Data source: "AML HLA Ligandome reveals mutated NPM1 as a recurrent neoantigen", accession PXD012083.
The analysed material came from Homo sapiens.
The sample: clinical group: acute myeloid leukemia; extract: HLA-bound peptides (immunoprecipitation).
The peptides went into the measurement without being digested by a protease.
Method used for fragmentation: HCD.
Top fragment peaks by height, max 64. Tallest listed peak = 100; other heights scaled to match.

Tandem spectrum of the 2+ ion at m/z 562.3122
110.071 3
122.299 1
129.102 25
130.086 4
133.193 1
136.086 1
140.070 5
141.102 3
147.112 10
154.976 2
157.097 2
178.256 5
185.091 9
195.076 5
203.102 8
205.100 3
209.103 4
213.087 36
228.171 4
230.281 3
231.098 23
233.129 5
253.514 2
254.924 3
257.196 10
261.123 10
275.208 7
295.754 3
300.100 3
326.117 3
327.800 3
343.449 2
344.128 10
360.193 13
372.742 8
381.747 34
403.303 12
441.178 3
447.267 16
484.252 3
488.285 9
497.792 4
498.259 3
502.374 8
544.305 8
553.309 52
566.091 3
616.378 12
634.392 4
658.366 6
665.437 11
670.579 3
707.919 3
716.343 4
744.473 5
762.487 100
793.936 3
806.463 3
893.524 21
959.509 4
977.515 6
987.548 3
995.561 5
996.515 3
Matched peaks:
147.112 y1
275.208 y2
403.303 y3
502.374 y4
665.437 y5
762.487 y6
381.747 y6++
893.524 y7
447.267 y7++
497.792 y8++
231.098 b2
977.515 b8
129.102 y1-H2O
130.086 y1-NH3
257.196 y2-H2O
213.087 b2-H2O
344.128 b3-H2O
441.178 b4-H2O
959.509 b8-H2O
203.102 a2
553.309 precursor-H2O++
228.171 int(VK)
233.129 int(PY-CO)
261.123 int(PY)
360.193 int(PYV)
488.285 int(PYVK)
616.378 int(PYVKK)
Peptide: ETMPYVKKK (0.99)
Chemical formula: C51H86N12O14S | Explained intensity: 78% | Backbone bonds with an ion: 8 of 8 | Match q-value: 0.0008 | From protein: Ribonucleoside-diphosphate reductase subunit M2 B (RRM2B, Q7LG56) | Location: 160-168 | Protein's organism: Homo sapiens | Precursor neutral mass: 1122.610 Da | Order taken from the database: none